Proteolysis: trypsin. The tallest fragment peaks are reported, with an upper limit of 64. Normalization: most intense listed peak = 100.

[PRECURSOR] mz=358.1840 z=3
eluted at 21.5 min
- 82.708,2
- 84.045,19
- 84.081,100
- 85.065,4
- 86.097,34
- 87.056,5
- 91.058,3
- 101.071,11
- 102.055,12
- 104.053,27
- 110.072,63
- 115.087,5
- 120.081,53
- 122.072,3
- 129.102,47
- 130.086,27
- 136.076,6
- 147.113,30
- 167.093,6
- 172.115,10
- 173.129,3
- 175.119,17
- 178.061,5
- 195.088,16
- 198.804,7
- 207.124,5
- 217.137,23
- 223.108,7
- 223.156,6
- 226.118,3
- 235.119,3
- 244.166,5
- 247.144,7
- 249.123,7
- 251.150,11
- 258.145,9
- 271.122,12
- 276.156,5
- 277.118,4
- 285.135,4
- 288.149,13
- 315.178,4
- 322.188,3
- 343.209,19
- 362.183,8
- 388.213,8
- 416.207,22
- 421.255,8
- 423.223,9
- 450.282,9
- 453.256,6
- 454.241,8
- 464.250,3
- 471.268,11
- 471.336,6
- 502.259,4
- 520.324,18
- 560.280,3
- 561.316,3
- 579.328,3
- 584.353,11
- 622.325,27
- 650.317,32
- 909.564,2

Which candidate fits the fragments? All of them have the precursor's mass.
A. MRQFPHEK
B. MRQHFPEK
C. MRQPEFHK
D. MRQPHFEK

Answer: D
Matched b and y ions stand at 4 for A, 4 for B, 4 for C and 7 for D.

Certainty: 99%
Ions assigned: 84.045 immonium E-H2O, 84.081 immonium K-NH3, 101.071 immonium Q, 102.055 immonium E, 104.053 immonium M, 110.072 immonium H, 120.081 immonium F, 129.102 y1-H2O, 130.086 y1-NH3, 147.113 y1, 258.145 y2-H2O, 271.122 b2-NH3, 276.156 y2, 288.149 b2, 388.213 a3, 416.207 b3, 423.223 y3, 560.280 y4, 622.325 a5, 650.317 b5